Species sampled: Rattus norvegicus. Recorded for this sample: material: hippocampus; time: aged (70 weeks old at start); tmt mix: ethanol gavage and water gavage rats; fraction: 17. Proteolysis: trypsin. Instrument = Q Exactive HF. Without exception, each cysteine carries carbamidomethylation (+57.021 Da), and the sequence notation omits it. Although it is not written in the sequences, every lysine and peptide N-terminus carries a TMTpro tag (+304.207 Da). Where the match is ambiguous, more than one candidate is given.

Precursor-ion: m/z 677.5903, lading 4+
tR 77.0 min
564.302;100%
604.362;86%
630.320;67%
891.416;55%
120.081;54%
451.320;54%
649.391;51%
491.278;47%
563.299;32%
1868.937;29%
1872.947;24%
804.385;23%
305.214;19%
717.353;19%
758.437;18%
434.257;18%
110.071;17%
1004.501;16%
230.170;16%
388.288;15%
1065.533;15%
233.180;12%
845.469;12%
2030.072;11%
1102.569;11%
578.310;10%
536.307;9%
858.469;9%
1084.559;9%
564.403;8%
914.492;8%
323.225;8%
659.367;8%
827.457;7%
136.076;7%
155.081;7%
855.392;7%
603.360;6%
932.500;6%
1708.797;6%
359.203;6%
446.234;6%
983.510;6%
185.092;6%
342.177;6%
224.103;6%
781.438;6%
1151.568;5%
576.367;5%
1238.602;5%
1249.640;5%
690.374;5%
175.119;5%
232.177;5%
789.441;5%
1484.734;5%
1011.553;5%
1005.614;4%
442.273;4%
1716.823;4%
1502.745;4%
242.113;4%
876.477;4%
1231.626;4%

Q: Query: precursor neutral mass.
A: 2706.332 Da = 4 × (m/z − 1.00728).

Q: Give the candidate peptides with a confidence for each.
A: ADLPGSSSTFTTSFISSSPSSPSR
Match confidence: confident
Other candidates: n/a

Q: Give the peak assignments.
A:
175.12 → y1
359.20 → y3
446.23 → y4
630.32 → y6
717.35 → y7
804.39 → y8
891.42 → y9
1004.50 → y10
1151.57 → y11
1238.60 → y12
491.28 → b2
604.36 → b3
758.44 → b5
845.47 → b6
932.50 → b7
342.18 → y3-17
827.46 → b6-18
914.49 → b7-18
1102.57 → b9-18
1249.64 → b10-18
576.37 → a3
155.08 → internal PG
185.09 → internal SP
224.10 → internal PGS-18
242.11 → internal PGS
120.08 → immonium F
305.21 → tag ion

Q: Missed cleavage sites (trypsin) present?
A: Zero missed sites.

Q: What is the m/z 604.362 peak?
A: m/z 604.362 is identified as b3, representing the first 3 residues (ADL), charge 1+.